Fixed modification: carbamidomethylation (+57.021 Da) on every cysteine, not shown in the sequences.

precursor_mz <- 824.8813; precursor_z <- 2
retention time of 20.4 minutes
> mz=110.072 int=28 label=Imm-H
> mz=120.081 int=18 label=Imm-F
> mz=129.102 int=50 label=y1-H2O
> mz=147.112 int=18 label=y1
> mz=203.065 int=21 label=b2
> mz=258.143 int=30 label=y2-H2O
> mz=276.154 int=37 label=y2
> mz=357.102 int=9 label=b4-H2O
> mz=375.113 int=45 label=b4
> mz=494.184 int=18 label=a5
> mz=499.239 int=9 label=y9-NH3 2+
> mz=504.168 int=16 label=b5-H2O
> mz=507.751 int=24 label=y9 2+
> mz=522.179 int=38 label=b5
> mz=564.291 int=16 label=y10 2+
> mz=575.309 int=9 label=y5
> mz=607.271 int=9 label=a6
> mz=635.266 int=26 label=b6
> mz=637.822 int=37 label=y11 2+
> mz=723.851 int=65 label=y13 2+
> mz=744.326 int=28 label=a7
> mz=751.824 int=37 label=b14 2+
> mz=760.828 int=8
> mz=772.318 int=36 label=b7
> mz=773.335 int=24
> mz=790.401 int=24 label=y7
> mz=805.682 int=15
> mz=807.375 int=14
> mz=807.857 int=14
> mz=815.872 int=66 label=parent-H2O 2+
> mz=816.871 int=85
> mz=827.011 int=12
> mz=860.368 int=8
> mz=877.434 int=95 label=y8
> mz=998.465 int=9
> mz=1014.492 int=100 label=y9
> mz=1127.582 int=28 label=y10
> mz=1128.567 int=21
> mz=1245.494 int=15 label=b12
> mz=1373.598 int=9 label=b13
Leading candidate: SDGDFLHSTNGNKEK (99%)
Theoretical neutral mass: 1647.7489 Da; Error: -0.5 ppm; Bond coverage: 10 of 14; Protein: Ceramide transfer protein (CERT1, Q9Y5P4); Residues: 212-226; Organism: Homo sapiens; Order taken from the database: S1-D2, G3-D4, T9-N10, G11-N12

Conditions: Sample: Homo sapiens. Sample conditions: extract: whole proteome; method: triplex SILAC (light/medium/heavy), basic reversed-phase fractionation, Q Exactive; silac mix: light lenalidomide 1 uM, medium lenalidomide 10 uM, heavy DMSO; fraction: 11. Proteolysis was carried out with trypsin. How were the ions fragmented? By HCD.